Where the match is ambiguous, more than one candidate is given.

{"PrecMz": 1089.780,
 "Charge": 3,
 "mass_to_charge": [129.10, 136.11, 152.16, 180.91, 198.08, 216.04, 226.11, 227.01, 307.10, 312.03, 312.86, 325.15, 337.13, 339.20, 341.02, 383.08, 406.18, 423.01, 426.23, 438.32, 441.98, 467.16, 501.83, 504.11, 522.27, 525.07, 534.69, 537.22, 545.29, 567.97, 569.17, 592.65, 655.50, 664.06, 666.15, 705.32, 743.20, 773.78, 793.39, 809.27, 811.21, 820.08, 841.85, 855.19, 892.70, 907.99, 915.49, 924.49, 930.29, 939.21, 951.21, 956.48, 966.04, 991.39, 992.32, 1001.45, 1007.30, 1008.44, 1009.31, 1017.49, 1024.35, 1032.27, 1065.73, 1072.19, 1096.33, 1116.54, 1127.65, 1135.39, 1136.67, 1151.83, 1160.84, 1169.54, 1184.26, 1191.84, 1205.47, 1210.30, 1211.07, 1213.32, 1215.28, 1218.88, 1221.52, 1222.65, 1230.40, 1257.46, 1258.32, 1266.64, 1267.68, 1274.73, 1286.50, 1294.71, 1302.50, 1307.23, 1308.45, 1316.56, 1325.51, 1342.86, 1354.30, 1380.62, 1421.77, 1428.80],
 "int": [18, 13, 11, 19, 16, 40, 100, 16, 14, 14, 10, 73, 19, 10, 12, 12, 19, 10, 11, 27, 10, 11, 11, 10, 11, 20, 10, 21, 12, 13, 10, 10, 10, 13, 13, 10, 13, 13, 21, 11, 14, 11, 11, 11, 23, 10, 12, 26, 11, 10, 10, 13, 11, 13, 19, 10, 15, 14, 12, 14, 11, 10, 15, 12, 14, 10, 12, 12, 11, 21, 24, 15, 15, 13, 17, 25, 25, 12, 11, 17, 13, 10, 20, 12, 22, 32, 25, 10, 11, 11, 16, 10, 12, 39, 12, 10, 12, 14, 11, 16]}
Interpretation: SQPQVLVEQSQSASGRDS[Phospho]DT[Phospho]DVEEESSGR (speculative); SQPQVLVEQSQSAS[Phospho]GRDSDT[Phospho]DVEEESSGR (speculative); SQPQVLVEQSQS[Phospho]ASGRDSDT[Phospho]DVEEESSGR (speculative); SQPQVLVEQSQS[Phospho]AS[Phospho]GRDSDTDVEEESSGR (speculative)
Measured neutral mass: 3266.318 Da
Fragment ions (best match): b2-H2O 198.08 | b2 216.04 | y4 406.18 | b5-H2O 522.27 | y7 793.39 | b16²⁺ 841.85 | y9 1007.30 | y11-H3PO4 1205.47 | y11-NH3 1286.50 | b23²⁺ 1302.50

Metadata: The sample was taken from Mus musculus. Cell lysates in-gel digested with trypsin or in-solution digested with sequential TiO2/Fe-NTA phosphopeptide enrichment (n=3 per group); nanoLC-ESI-MS/MS positive mode on Orbitrap Fusion Lumos; Mascot/Scaffold search, Progenesis label-free quantification. Conditions of this sample: material: endothelial cells; extract: phosphopeptide enrichment, TiO2. What were the spectra measured on? Orbitrap Fusion Lumos. MS2 resolution: low (0.5 m/z tolerance).